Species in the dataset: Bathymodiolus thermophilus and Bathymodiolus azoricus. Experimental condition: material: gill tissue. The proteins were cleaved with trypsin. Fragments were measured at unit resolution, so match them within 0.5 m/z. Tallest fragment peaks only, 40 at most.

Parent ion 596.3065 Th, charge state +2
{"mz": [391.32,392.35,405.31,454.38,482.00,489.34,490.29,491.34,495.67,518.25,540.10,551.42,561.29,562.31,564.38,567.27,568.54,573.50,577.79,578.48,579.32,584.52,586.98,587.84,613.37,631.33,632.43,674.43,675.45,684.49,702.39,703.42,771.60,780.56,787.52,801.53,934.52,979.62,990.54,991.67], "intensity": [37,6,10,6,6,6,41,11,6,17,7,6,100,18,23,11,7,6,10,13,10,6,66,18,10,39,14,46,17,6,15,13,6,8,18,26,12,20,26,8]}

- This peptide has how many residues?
  It contains 11 residues.

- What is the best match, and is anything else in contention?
  AGEM(+15.99)LIAVTDR
Probability correct: 99%

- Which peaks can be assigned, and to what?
  391.32 (y3), 392.35 (y3 isotope), 405.31 (b4), 490.29 (y4), 491.34 (y4 isotope), 518.25 (b5), 561.29 (y5), 562.31 (y5 isotope), 586.98 (precursor-H2O++), 613.37 (b6-H2O), 631.33 (b6), 632.43 (b6 isotope), 674.43 (y6), 675.45 (y6 isotope), 684.49 (b7-H2O), 702.39 (b7), 787.52 (y7), 801.53 (b8), 934.52 (y8)

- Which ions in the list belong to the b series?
  b4, b5, b6, b7 and b8.

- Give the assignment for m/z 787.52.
  Ion y7 is the peak at m/z 787.52: the last 7 residues (LIAVTDR), charge 1+.

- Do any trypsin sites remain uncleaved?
  It has none.

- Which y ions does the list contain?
  y3, y4, y5, y6, y7 and y8.